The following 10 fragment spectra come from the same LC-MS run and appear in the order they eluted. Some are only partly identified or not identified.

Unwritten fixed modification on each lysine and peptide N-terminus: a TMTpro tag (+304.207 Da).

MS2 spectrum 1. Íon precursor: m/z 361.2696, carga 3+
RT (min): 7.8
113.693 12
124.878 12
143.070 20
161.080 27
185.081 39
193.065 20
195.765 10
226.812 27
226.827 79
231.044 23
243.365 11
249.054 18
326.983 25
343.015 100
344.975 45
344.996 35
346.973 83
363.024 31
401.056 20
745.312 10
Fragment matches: none
Candidates, best first: not identified

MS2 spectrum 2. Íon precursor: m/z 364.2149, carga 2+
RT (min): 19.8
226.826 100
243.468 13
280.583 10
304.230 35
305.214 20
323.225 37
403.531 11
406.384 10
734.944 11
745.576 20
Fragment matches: none
Candidates, best first: no confident match

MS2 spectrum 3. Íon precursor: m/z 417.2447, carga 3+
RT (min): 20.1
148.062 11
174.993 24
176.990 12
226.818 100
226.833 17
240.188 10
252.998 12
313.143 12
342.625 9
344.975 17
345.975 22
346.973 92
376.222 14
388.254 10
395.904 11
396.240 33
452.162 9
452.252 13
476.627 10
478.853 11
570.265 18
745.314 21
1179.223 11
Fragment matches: none
Candidates, best first: no peptide assigned

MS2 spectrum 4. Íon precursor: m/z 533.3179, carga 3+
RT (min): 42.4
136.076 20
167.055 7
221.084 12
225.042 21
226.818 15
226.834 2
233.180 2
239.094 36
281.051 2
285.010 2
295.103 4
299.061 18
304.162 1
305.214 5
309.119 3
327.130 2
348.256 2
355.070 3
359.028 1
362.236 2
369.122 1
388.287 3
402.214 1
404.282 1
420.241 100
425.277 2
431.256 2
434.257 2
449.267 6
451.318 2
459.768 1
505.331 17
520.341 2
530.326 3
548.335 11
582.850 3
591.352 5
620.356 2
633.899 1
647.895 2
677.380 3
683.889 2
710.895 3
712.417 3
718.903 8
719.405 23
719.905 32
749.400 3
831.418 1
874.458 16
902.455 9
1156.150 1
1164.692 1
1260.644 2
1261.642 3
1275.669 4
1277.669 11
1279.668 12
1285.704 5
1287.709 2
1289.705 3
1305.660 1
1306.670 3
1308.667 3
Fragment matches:
304.162 y2
305.214 whole tag
425.277 y4++
434.257 b1
530.326 y6-H2O++
582.850 y7++
591.352 b5++
620.356 b3
647.895 b6++
712.417 b7++
749.400 b4
1164.692 y7
Candidates, best first: {"ESVEKIER": "moderate", "DLSEKIER": "very low"}
The fragments do not clearly separate these candidates.

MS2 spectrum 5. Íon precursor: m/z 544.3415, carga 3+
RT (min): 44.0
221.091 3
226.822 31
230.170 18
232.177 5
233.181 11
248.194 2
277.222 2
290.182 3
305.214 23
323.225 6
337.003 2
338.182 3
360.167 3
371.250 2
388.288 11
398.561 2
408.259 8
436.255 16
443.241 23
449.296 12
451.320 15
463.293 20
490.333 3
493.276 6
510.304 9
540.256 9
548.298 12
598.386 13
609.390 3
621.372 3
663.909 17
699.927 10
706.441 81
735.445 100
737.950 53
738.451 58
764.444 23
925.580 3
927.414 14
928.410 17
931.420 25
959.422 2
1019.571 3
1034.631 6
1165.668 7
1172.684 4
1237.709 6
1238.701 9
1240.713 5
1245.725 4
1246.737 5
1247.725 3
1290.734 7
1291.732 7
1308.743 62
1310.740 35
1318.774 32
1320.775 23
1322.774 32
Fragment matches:
305.214 whole tag
408.259 a1
436.255 b1
451.320 y1
463.293 b3++
493.276 b2
598.386 y6++
609.390 y3
706.441 y4
925.580 b3
Candidates, best first: {"MGKPSAK": "moderate"}

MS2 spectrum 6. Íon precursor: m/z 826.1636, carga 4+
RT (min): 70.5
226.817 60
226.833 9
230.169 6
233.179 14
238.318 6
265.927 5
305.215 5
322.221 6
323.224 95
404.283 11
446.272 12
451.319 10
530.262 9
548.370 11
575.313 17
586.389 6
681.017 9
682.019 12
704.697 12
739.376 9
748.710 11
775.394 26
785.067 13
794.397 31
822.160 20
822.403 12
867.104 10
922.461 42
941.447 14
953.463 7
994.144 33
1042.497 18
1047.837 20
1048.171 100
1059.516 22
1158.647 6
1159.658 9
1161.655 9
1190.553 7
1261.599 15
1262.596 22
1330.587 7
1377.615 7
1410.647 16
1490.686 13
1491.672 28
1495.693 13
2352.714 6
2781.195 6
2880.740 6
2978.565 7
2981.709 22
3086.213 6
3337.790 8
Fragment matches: none
Candidates, best first: unassigned

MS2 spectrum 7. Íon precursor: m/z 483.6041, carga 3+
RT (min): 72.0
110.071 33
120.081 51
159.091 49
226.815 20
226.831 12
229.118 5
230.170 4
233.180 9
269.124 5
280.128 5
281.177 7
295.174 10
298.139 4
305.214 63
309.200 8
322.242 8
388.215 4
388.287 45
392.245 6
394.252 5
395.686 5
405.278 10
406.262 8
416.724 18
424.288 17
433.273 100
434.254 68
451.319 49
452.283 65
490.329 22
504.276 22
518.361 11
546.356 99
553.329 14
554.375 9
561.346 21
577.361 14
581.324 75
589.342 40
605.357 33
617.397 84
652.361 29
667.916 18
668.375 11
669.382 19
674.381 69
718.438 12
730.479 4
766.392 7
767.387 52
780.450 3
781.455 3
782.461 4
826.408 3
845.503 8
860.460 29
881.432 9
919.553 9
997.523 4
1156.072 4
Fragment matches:
110.071 imm(H)
120.081 imm(F)
159.091 imm(W)
295.174 b2++
305.214 whole tag
388.215 b3++
416.724 b4++
424.288 a1
452.283 b1
504.276 y4
561.346 a2
589.342 b2
674.381 y6
860.460 y7
997.523 y8
Candidates, best first: {"FHWGLSIER": "low"}

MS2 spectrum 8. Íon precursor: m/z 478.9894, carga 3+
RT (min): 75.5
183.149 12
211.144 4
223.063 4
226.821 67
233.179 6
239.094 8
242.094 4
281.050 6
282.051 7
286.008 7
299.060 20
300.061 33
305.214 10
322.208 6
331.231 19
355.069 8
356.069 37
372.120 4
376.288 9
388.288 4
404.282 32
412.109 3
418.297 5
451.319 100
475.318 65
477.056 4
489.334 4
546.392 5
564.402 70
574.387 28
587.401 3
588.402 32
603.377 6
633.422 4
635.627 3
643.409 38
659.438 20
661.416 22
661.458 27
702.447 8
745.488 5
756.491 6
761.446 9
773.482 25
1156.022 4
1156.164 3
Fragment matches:
183.149 internal IP-CO
211.144 internal IP
305.214 whole tag
331.231 y3++
376.288 a1
404.282 b1
451.319 y1
475.318 b2
546.392 a3
564.402 y2
574.387 b3
633.422 a4
643.409 b4-H2O
661.416 b4
661.458 y3
756.491 b5-H2O
Candidates, best first: {"VAVSIPLK": "high"}

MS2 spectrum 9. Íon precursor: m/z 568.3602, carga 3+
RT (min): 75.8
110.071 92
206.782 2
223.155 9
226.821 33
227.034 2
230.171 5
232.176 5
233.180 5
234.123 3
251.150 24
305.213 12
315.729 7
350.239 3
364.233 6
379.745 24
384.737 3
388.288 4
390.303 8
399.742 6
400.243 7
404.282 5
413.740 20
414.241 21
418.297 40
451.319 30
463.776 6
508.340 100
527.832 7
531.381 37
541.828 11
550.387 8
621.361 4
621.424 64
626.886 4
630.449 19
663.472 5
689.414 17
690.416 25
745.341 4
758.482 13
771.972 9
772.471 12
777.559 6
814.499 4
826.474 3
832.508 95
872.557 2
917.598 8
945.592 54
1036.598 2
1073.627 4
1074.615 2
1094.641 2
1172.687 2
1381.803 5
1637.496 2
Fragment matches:
110.071 imm(H)
223.155 internal LH-CO
251.150 internal LH
305.213 whole tag
364.233 internal LHL
379.745 y4++
390.303 a1
418.297 b1
451.319 y1
508.340 y2
531.381 b2
541.828 b7++
621.424 y3
626.886 b9++
630.449 b3
758.482 y4
814.499 b5-H2O
832.508 b5
917.598 a6
945.592 b6
1073.627 y7
1172.687 y8
Candidates, best first: {"IIVSDLHLGK": "high"}

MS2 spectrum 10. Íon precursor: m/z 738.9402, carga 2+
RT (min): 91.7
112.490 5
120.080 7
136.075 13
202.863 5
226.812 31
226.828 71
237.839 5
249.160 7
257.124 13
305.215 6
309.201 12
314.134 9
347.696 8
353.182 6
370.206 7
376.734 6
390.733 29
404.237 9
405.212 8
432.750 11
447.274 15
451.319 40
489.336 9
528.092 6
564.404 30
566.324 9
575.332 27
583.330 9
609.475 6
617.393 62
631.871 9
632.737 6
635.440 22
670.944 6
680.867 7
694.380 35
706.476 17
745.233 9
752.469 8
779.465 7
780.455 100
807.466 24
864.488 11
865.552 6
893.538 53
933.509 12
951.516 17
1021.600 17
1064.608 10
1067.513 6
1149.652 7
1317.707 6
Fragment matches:
136.075 imm(Y)
305.215 whole tag
370.206 internal IQQ
405.212 internal LQY
489.336 b2
617.393 b3
780.455 b4
893.538 b5
1021.600 b6
1149.652 b7
Candidates, best first: {"ALQYIQQLVP": "high"}
Apparently also in the isolation window: FNQIGSLTETLAAIK (3+, m/z 738.77): y1 451.319, y2 564.404, b2 566.324, y3 635.440, b3 694.380, y4 706.476, b4 807.466, b5 864.488, b6 951.516, b7 1064.608

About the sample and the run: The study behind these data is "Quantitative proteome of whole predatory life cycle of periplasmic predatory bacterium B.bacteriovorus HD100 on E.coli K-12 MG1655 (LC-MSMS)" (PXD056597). Sample from Bdellovibrio bacteriovorus HD100. Conditions of this sample: strain: HD100 and K-12 MG1655; material: cell pellet; genotype: wild type; medium: Ca/HEPES buffer. Proteins were subjected to digestion with trypsin. The mass spectrometer was Orbitrap Fusion Lumos.